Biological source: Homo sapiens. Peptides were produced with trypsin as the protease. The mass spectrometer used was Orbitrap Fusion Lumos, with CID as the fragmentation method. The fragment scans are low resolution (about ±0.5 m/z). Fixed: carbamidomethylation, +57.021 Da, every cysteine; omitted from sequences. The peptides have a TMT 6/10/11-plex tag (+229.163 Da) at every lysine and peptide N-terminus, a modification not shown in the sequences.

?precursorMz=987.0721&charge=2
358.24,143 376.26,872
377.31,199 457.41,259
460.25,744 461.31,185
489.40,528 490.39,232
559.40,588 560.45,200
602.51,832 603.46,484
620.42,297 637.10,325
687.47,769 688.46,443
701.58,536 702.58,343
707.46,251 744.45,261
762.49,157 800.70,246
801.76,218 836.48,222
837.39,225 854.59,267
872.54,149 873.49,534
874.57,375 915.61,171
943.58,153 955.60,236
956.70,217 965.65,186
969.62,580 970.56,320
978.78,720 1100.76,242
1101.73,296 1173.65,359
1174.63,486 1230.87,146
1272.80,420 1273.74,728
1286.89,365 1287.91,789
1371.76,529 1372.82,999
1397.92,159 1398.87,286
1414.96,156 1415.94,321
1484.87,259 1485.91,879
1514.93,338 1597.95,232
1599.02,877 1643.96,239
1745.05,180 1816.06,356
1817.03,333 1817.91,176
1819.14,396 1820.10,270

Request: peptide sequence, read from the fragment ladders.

Precursor record: m/z 987.0721 | charge 2+ | neutral mass 1972.130 Da.

With water plus a proton (19.018) as the starting point, the y ladder from the C-terminus reads:
y1 376.26: +357.24 = K(+229.16)
y2 489.40: +113.14 = L/I
y3 602.51: +113.11 = L/I
y4 701.58: +99.07 = V
y5 800.70: +99.12 = V
y 1100.76: +300.06 = a mass that would fit H + Y, or N + W
y 1286.89: +186.13 = a mass that would fit W, or A + D, or E + G, or S + V
y 1414.96: +128.07 = Q
Step from the final y ion to the whole peptide (MH+): 558.18 = an open gap

b series, N-terminal end first, starting from the mass of a proton (1.007):
b2 460.25: +459.24 = a mass that would fit D + D, or E + T, or M + V, after taking off the terminal +229.16
b3 559.40: +99.15 = V
b4 687.47: +128.07 = Q
b5 744.45: +56.98 = G
b6 873.49: +129.04 = E
b 1173.65: +300.16 = a mass that would fit H + Y, or N + W
b 1272.80: +99.15 = V
b 1371.76: +98.96 = V
b 1484.87: +113.11 = L/I
b 1597.95: +113.08 = L/I
Interval from the last b ion to the full peptide (MH+ less H2O): 357.18 = K(+229.16)

These singly charged ions give only part of the sequence: {459.24}VQGE{300.16}VVLLK. L = Leu or Ile.

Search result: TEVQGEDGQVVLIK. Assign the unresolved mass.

(tmt)-TE weighs 459.253, for the gap of 459.24.
DGQ weighs 300.107, for the gap of 300.16.
Total: 1972.125 Da calculated, 1972.130 Da from the precursor.

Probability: 0.99
Peak identities:
- y(1), 376.26
- y(2), 489.40
- y(3), 602.51
- y(4), 701.58
- y(5), 800.70
- y(8), 1100.76
- y(10), 1286.89
- y(11), 1414.96
- b(2), 460.25
- b(3), 559.40
- b(4), 687.47
- b(5), 744.45
- b(6), 873.49
- b(9), 1173.65
- b(10), 1272.80
- b(11), 1371.76
- b(12), 1484.87
- b(13), 1597.95
- y(1)-H2O, 358.24
- y(11)-NH3, 1397.92
- y(1) iso1, 377.31
- b(2) iso1, 461.31
- y(2) iso1, 490.39
- b(3) iso1, 560.45
- b(4) iso1, 688.46
- b(6) iso1, 874.57